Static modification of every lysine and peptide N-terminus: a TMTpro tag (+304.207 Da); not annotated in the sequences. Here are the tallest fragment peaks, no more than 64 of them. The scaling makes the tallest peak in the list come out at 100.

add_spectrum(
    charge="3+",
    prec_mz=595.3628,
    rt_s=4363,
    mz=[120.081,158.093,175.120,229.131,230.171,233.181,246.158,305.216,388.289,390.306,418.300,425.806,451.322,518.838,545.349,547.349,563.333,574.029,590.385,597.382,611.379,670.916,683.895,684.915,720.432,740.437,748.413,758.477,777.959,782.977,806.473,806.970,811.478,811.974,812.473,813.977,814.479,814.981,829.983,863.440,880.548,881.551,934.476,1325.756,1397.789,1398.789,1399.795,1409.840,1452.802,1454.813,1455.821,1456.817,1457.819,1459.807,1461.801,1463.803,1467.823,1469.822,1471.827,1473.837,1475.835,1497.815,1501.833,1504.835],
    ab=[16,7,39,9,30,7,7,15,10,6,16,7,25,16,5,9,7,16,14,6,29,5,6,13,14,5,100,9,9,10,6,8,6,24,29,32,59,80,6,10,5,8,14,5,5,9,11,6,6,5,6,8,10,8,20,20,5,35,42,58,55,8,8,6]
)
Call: LKADGQFAVAR
How sure: very strong, 99%
Mods: only the fixed ones
Theoretical neutral mass: 1783.0601 Da
Mass error: +3.6 ppm
Explained intensity: 31%
Backbone bonds with an ion: 10 of 10
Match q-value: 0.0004
Protein match: Spatacsin (Spg11, Q3UHA3)
Peak identities: 175.120 (y1) | 246.158 (y2) | 563.333 (y5) | 748.413 (y7) | 863.440 (y8) | 934.476 (y9) | 683.895 (y10²⁺) | 418.300 (b1) | 425.806 (b2²⁺) | 518.838 (b4²⁺) | 547.349 (b5²⁺) | 611.379 (b6²⁺) | 684.915 (b7²⁺) | 720.432 (b8²⁺) | 158.093 (y1-NH3) | 229.131 (y2-NH3) | 390.306 (a1) | 120.081 (immonium F) | 305.216 (whole tag)

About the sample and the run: The sample was taken from Mus musculus. Sample conditions: run type: fraction series; material: cerebellum; fraction: 20. The protease here was trypsin. Recorded with HCD fragmentation (instrument: Orbitrap Exploris 480).